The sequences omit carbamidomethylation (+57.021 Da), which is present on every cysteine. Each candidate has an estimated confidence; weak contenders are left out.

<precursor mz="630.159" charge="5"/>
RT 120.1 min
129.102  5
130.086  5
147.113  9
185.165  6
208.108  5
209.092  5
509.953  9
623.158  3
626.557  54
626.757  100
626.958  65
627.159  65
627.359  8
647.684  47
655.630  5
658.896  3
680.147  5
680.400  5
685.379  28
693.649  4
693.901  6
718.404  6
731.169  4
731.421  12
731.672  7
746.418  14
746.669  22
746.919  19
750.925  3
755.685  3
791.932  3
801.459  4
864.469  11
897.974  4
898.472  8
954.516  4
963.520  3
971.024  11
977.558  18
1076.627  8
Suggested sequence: QPGFVRPVIVLGAVADIARERLLTESPDK 0.60
Peak annotations:
129.102 → y1-H2O
130.086 → y1-NH3
147.113 → y1
208.108 → b2-H2O
209.092 → b2-NH3
509.953 → y13^3+
626.557 → p-H2O^5+
626.757 → p-NH3^5+
626.958 → p-NH3^5+ iso1
627.159 → p-NH3^5+ iso2
627.359 → p-NH3^5+ iso3
647.684 → y18^3+
658.896 → b13-H2O^2+
685.379 → b6
718.404 → y20^3+
801.459 → b16-H2O^2+
864.469 → b8-NH3
898.472 → y16-NH3^2+
971.024 → y18^2+
977.558 → b9-NH3
1076.627 → b10-NH3

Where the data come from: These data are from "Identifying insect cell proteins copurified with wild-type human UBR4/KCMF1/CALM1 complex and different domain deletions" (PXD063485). The biological material was derived from Trichoplusia ni. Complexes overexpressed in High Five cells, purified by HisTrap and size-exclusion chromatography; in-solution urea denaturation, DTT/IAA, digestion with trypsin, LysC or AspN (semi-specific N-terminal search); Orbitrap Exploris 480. Sample conditions: strain: High Five cells; material: purified recombinant human UBR4/KCMF1/CALM1 complex with copurified insect proteins; extract: HisTrap affinity and size-exclusion purification. Enzyme: trypsin. MS instrument: Orbitrap Exploris 480 | fragmentation: HCD.